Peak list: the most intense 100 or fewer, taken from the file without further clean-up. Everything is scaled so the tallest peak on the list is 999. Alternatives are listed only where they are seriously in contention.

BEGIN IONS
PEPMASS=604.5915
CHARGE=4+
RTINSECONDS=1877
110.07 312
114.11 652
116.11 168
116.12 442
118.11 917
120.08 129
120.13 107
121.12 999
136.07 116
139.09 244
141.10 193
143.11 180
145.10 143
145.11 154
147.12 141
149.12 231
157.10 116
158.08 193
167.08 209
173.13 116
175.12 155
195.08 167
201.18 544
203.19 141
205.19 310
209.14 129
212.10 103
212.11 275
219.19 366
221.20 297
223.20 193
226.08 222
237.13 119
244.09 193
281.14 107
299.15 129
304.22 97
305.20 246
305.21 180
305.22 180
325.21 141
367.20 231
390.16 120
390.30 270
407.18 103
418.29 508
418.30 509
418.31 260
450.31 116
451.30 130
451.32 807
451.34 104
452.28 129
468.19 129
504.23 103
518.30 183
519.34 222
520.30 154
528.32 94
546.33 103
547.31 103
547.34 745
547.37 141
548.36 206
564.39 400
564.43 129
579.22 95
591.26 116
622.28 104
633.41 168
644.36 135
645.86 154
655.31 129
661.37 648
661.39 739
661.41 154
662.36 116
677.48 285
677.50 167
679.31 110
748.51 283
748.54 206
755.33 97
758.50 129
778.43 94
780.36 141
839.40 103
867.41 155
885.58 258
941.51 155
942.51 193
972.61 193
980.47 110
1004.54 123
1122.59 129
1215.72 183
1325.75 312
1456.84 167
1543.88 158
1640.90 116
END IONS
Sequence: [iTRAQ8plex]-IENPNSLQDQSHALLK[iTRAQ8plex]
Confidence in the match: 99%
Modifications: an iTRAQ 8-plex tag on the N-terminus and an iTRAQ 8-plex tag on K16 | Theoretical neutral mass: 2414.3379 Da | Mass error: -0.4 ppm | Share of listed intensity explained: 36% | From protein: Ankyrin 2 (ANK2, A0ABI7Y0V4) | Stretches of unproven order: P4-N5, L7-Q8, D9-Q10
Peak assignments: 110.07 imm(H), 114.11 reporter, 116.11 reporter, 116.12 reporter, 118.11 reporter, 390.30 a1, 418.30 b1, 451.32 y1, 519.34 a2, 547.34 b2, 547.37 y2-17, 644.36 b3-17, 655.31 int(PNSLQD), 661.39 b3, 677.50 y3, 748.51 y4, 885.58 y5, 941.51 b6-18, 972.61 y6, 1215.72 y8, 1325.75 y9-18, 1456.84 y10, 1543.88 y11, 1640.90 y12-17

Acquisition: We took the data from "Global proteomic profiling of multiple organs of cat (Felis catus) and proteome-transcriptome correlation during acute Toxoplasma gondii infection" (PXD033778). Sample organism: Felis catus. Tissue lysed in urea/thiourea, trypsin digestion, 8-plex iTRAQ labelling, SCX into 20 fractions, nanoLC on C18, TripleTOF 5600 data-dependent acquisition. The sample: time: 7 days post-infection. Enzyme: trypsin. The experiment used TripleTOF 5600 as its mass spectrometer.